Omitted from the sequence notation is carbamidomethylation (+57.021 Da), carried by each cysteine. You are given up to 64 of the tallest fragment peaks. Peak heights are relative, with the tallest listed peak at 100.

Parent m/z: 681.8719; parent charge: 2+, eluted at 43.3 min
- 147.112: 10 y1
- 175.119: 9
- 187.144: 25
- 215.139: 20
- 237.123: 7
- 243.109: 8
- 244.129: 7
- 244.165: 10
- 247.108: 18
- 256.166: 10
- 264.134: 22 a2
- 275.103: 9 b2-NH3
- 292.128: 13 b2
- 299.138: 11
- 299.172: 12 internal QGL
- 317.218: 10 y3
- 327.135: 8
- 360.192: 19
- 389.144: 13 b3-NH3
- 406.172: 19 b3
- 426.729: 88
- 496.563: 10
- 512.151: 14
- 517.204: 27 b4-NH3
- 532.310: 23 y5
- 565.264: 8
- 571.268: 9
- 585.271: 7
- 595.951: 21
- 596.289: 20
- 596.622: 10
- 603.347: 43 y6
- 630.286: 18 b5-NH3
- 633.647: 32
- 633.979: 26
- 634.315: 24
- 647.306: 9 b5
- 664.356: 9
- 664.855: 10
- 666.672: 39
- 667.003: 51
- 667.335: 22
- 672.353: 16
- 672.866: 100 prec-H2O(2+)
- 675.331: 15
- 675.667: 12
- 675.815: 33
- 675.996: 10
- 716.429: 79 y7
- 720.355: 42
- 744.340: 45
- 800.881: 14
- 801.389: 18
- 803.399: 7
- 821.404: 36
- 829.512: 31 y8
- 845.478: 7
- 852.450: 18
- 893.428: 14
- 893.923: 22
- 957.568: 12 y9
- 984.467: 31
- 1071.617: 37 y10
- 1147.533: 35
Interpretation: QYNQILASQGLK
Probability correct: 99%
Modifications: none | Molecular formula: C60H99N17O19 | Calculated mass: 1361.7303 Da | Error: -0.8 ppm | Bond coverage: 8 of 11 | Protein match: Phycobiliprotein ApcE (apcE, Q55544) | Protein positions: 821-832 | Termini: one end was not made by the enzyme | Order not shown by the fragments: Q1-Y2, S8-Q9, G10-L11

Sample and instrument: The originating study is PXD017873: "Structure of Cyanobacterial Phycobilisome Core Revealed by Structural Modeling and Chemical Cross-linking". The sample originates from Synechocystis sp. PCC 6803 substr. GT-S. Conditions of this sample: treatment: BS3 chemical cross-linking. Digest: trypsin. Data acquired on Q Exactive HF.